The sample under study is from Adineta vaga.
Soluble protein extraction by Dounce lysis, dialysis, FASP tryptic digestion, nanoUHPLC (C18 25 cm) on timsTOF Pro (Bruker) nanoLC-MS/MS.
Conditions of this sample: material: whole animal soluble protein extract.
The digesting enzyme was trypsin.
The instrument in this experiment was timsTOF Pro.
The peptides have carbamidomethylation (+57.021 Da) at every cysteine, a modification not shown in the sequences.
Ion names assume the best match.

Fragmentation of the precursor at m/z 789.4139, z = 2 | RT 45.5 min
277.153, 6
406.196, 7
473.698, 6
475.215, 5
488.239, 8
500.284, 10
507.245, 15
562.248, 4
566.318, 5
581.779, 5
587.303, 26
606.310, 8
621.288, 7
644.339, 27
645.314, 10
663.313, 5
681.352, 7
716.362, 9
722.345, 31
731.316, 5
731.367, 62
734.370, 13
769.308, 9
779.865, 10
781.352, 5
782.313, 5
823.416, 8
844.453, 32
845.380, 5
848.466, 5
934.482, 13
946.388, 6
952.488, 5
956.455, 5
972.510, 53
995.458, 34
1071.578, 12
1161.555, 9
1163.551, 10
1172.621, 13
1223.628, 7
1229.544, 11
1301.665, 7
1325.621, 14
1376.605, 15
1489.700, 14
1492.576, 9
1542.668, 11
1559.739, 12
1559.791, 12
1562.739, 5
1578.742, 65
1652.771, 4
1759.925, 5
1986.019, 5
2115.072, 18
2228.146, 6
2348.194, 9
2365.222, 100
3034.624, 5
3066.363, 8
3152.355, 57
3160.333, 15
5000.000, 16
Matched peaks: {"y4": 500.284, "y6": 644.339, "y7": 731.367, "y8": 844.453, "y9": 972.510, "y10": 1071.578, "y11": 1172.621, "y12": 1301.665, "b2": 277.153, "b3": 406.196, "b4": 507.245, "b5": 606.310, "b6": 734.370, "b8": 934.482, "b6-H2O": 716.362}
Possible sequences:
- IYETVQISGSPEVR, probability 0.99
Modified residues: none
Error: +2.3 ppm
Share of listed intensity explained: 30%
Observed mass: 1576.813 Da